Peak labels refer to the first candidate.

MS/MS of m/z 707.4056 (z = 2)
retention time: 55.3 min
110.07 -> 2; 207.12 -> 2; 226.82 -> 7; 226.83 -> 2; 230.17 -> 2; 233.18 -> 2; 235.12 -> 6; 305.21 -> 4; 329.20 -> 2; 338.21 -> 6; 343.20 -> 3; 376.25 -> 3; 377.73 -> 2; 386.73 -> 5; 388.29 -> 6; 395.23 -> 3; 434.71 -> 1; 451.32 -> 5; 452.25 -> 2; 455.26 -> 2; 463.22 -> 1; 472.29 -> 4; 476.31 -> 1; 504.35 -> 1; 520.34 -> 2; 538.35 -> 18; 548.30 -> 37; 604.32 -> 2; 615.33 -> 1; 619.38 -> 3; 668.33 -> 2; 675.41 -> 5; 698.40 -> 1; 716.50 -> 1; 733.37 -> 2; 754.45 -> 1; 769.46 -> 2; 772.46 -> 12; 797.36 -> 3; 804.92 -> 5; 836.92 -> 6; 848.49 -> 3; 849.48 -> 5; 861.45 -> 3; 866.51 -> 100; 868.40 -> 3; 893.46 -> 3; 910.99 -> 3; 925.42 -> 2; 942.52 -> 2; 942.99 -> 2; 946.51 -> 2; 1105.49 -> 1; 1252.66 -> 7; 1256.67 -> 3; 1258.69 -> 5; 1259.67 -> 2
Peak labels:
y4: 472.29
y7 +PSI: 769.46
y8 +P: 866.51
b1 +[TMTpro]-A: 376.25
b3 +GD: 548.30
b7: 942.52
y4-NH3: 455.26
y8-H2O: 848.49
y8-NH3: 849.48
p-H2O^2: 698.40
internal-PPSI: 395.23
whole tag: 305.21
Suggested sequence: [TMTpro]-AGDPPSIPLSR (prob. 90%)
Molecular formula: C56[13C]7H105N15[15N]2O19
Calculated mass: 1412.7948 Da
Error: +1.3 ppm
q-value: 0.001
Order taken from the database: G2-D3, P5-I7, P8-R11

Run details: The sample was digested using trypsin. Mass spectrometer used: Orbitrap Fusion Lumos.